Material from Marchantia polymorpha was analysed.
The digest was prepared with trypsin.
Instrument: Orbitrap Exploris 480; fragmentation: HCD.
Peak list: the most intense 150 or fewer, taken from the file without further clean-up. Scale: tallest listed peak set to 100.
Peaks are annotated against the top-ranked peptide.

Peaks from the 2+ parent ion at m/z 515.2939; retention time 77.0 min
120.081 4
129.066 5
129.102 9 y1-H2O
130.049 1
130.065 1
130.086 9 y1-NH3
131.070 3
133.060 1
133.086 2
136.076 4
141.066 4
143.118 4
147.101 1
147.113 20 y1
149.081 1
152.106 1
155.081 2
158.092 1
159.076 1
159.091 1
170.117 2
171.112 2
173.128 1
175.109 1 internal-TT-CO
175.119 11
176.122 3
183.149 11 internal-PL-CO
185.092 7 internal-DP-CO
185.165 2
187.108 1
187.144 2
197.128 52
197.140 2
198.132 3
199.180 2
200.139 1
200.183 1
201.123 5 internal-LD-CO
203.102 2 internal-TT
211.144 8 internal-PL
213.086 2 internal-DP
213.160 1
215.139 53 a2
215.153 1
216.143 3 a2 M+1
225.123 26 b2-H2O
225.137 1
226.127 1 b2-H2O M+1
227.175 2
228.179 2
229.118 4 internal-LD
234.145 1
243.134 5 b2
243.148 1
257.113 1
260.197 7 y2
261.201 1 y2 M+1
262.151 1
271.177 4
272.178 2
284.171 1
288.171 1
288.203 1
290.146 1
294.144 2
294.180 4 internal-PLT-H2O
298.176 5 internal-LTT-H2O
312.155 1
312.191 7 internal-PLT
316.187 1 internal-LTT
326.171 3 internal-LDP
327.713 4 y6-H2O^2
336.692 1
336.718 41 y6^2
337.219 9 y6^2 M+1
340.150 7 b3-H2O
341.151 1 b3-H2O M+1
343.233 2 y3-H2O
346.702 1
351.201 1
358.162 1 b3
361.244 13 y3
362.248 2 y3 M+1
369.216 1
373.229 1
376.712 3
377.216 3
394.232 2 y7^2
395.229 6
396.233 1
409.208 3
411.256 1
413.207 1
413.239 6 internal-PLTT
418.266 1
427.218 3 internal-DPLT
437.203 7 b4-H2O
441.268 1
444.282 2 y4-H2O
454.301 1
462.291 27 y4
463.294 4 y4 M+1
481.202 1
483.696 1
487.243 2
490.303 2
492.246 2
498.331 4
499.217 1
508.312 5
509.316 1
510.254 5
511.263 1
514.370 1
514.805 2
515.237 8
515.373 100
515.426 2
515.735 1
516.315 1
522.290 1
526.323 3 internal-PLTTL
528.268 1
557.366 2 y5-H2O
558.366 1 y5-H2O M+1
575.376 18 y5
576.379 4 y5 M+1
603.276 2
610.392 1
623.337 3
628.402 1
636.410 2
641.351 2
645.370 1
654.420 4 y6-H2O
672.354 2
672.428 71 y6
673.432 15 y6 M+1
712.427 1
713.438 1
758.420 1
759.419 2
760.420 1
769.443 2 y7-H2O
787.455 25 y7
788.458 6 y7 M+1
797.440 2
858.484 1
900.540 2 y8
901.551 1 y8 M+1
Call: ELDPLTTLK (prob. 99%)
Formula: C46H80N10O16
Matched intensity: 59%
Cleavages seen: 8 of 8
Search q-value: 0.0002
Observed mass: 1028.573 Da
Specificity: one end was not made by the enzyme
Order not shown by the fragments: none